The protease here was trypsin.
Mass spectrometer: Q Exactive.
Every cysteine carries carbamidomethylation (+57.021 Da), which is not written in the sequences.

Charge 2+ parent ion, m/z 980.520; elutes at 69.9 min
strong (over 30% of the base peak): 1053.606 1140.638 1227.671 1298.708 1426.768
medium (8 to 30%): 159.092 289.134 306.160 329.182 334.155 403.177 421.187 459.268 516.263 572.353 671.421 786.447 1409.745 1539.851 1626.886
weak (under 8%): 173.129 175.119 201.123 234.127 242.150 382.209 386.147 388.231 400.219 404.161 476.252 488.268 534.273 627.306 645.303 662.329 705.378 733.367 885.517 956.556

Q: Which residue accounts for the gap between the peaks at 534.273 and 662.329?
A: The distance between the peaks is 128.056, which fits the residue mass of glutamine (Q), 128.059.

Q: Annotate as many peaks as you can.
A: 175.119 (y1), 388.231 (y3), 459.268 (y4), 572.353 (y5), 671.421 (y6), 786.447 (y7), 885.517 (y8), 956.556 (y9), 1053.606 (y10), 1140.638 (y11), 1227.671 (y12), 1298.708 (y13), 1426.768 (y14), 1539.851 (y15), 1626.886 (y16), 334.155 (b2), 421.187 (b3), 534.273 (b4), 662.329 (b5), 733.367 (b6), 1409.745 (y14-17), 705.378 (y14-17^2+), 403.177 (b3-18), 516.263 (b4-18), 645.303 (b5-17), 306.160 (a2), 173.129 (int SL-28), 201.123 (int SL), 242.150 (int LQ), 329.182 (int SLQ), 400.219 (int SLQA), 476.252 (int FSLQ), 159.092 (immonium W)

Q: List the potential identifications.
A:
#1 WFSLQASSPAVDVLANVR: high, 99%

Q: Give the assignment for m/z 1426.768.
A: The ion observed at m/z 1426.768 is y14. It represents the last 14 residues (QASSPAVDVLANVR), charge 1+.

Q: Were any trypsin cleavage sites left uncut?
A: No missed cleavages.

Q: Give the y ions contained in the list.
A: y1, y3, y4, y5, y6, y7, y8, y9, y10, y11, y12, y13, y14, y15 and y16.